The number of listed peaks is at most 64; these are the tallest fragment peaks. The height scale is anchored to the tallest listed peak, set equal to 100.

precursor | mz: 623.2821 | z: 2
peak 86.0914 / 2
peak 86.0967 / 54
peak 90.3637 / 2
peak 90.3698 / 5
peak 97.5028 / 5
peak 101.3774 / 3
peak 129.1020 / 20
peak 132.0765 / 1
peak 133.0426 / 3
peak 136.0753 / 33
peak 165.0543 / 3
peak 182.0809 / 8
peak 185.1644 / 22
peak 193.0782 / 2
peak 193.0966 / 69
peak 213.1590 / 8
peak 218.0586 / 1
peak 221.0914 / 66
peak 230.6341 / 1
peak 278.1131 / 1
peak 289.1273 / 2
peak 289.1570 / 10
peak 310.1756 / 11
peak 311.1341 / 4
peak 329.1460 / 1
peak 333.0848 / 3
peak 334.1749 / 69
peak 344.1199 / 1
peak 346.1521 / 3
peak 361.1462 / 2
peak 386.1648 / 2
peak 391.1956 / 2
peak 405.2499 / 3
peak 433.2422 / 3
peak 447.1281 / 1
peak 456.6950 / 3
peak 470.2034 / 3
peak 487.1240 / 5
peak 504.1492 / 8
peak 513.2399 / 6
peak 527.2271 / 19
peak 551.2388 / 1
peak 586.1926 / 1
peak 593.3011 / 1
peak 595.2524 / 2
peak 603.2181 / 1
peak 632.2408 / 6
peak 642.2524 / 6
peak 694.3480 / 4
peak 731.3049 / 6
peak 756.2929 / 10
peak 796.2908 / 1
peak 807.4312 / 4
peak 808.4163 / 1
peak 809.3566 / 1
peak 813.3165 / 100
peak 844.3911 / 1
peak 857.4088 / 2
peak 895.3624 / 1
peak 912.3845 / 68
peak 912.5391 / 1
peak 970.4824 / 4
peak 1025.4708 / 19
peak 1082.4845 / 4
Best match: GYLVGNDGCKYG
P(correct): 99%
Alternatives: none
Modified residues: none
Chemical formula: C54H80N14O18S
Share of listed intensity explained: 79%
Observed mass: 1244.550 Da
Order taken from the database: G1-Y2, C9-G12
Marked peaks:
| m/z | ion |
|---|---|
| 470.20 | y4 |
| 527.23 | y5 |
| 642.25 | y6 |
| 756.29 | y7 |
| 813.32 | y8 |
| 912.38 | y9 |
| 456.70 | y9^2 |
| 1025.47 | y10 |
| 513.24 | y10^2 |
| 221.09 | b2 |
| 334.17 | b3 |
| 433.24 | b4 |
| 796.29 | y8-NH3 |
| 895.36 | y9-NH3 |
| 193.10 | a2 |
| 405.25 | a4 |
| 185.16 | internal LV-CO |
| 213.16 | internal LV |
| 344.12 | internal GNDG |
| 386.16 | internal VGND |
| 86.10 | immonium L/I |
| 136.08 | immonium Y |

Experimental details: The sample: organism: Tityus metuendus; material: crude soluble venom; extract: multi-enzymatic limited digestion (trypsin, Glu-C, chymotrypsin); method: nanoLC-MS/MS, Q Exactive Plus, positive mode, DDA Top12. Spectra were acquired by HCD fragmentation.